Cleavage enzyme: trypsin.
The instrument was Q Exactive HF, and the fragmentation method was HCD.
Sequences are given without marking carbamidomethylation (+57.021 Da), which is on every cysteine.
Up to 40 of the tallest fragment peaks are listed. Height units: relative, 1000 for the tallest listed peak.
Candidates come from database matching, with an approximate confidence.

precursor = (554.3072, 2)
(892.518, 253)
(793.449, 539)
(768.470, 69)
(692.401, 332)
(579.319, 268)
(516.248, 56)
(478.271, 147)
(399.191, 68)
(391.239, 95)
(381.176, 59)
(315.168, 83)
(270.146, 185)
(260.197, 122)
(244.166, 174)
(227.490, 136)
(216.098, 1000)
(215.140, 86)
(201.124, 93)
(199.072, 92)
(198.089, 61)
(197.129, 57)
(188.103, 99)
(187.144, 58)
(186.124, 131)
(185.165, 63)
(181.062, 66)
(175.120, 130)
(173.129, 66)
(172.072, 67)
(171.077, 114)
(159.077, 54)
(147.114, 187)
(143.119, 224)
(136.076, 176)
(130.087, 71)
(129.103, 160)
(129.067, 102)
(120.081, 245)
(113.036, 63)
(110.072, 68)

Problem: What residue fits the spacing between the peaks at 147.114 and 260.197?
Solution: The separation is 113.083, consistent with leucine or isoleucine (L/I) at residue mass 113.084.

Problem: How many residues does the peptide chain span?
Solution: The peptide is 10 residues long.

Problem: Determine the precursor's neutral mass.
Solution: M = (m/z − 1.00728) × 2 = 1106.600 Da.

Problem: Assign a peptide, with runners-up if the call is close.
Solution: TNVTLTSMLK
Match confidence: 99%

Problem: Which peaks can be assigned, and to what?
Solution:
147.114	y1
260.197	y2
391.239	y3
478.271	y4
579.319	y5
692.401	y6
793.449	y7
892.518	y8
216.098	b2
315.168	b3
129.103	y1-H2O
130.087	y1-NH3
198.089	b2-H2O
199.072	b2-NH3
399.191	b4-NH3
188.103	a2
173.129	internal VT-CO
187.144	internal TL-CO
197.129	internal TL-H2O
201.124	internal VT
215.140	internal TL

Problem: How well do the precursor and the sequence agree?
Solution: The mass error is -0.6 ppm, as the calculated m/z is 554.3075.

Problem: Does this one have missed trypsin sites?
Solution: No.

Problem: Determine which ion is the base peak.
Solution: The ion b2 gives the peak at m/z 216.098; it corresponds to the first 2 residues (TN), charge 1+.